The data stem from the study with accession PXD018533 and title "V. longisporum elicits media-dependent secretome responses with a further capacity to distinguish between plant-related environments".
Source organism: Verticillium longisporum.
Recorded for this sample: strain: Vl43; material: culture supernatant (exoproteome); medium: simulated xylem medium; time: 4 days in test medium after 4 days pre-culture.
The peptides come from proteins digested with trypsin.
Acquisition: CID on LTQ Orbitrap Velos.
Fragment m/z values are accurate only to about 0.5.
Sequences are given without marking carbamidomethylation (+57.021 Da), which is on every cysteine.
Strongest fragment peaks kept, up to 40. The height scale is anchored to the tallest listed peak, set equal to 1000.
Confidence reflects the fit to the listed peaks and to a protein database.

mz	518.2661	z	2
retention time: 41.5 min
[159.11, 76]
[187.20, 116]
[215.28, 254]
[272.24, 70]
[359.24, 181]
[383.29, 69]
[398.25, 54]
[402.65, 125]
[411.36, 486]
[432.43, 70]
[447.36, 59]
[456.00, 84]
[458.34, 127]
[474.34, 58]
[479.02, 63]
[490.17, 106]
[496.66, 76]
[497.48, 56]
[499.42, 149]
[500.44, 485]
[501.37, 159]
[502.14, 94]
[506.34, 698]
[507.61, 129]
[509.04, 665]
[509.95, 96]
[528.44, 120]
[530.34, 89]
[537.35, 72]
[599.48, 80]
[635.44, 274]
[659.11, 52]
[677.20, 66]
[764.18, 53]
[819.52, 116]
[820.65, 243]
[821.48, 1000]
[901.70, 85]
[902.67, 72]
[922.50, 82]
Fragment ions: imm(W) at 159.11 | a2 at 187.20 | b2 at 215.28 | y2 at 272.24 | y3 at 359.24 | b3-H2O at 383.29 | y6²⁺ at 411.36 | y4 at 506.34 | prec-H2O²⁺ at 509.04 | b4 at 530.34 | y5 at 635.44 | y6 at 821.48 | y7 at 922.50
Putative IDs:
* ITWEFSPR: secure
Chemical formula: C49H70N12O13
Calculated mass: 1034.5185 Da
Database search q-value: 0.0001
Order taken from the database: P7-R8